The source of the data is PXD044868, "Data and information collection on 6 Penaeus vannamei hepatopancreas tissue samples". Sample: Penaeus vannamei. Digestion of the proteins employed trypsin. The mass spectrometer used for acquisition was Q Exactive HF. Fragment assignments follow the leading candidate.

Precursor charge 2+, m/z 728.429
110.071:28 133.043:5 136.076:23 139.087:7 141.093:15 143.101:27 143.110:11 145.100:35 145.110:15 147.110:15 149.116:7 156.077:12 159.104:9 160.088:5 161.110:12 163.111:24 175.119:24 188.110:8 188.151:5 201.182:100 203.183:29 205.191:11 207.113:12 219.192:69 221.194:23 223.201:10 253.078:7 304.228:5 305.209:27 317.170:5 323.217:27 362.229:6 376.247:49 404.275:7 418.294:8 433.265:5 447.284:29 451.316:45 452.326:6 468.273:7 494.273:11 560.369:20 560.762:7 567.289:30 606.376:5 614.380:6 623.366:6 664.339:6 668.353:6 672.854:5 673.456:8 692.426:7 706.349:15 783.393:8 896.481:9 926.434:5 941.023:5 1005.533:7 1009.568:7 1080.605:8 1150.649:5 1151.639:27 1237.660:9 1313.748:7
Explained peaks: {"y1+": 451.32, "y3+": 623.37, "y4+": 783.39, "y5+": 896.48, "y6+": 1009.57, "y7+": 1080.61, "b1+": 376.25, "b2+": 447.28, "b3+": 560.37, "b4+": 673.46, "b7+": 1005.53, "imm. C(cam)": 133.04}
First choice: [iTRAQ8plex]-AAILC[Carbamidomethyl]GDK[iTRAQ8plex]
P(correct): 99%
Competing matches: none
Modifications: an iTRAQ 8-plex tag on the N-terminus, carbamidomethylation on C5 and an iTRAQ 8-plex tag on K8 | Chemical formula: C49[13C]14H110N16[15N]2O18S | Observed mass: 1454.843 Da